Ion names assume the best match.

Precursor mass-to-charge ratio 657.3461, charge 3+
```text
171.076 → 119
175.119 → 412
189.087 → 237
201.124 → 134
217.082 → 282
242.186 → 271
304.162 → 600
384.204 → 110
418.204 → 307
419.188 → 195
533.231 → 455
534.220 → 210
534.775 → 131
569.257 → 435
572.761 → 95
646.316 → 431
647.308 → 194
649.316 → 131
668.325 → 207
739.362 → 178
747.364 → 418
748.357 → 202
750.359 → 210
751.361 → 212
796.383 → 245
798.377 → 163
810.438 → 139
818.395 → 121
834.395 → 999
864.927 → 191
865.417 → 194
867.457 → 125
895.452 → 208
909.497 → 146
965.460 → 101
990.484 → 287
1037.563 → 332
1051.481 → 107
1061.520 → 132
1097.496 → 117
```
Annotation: y1+ +R at 175.119; y2+ +E at 304.162; y3+ +N at 418.204; y4+ +D at 533.231; y5+ +L at 646.316; y6+ +T at 747.364; y7+ +S at 834.395; y9+ +GV at 990.484; y10+ +A at 1061.520; y17++ at 864.927; b2+ +LK at 242.186; b8+ at 810.438; b9+ +V at 909.497; b11+ +AG at 1037.563; ST-H2O internal at 171.076; ST internal at 189.087; TD internal at 217.082; PPTGTD internal at 569.257
Putative peptide: LKPPTGTDVAGVSTLDNER, 0.99
Mods: none
Chemical formula: C83H140N24O31
Explained intensity: 63%
Bonds covered: 12 of 18
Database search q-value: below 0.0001
From protein: D-aminopeptidase (dmpA, Q1D8F1)
Protein positions: 344-362
Protein's organism: Myxococcus xanthus

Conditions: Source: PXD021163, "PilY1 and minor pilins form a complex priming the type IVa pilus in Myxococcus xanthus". The analysed material came from Myxococcus xanthus DK 1622. Sample details: strain: DK1622 derivative. Digestion was done with trypsin. Instrument | Q Exactive.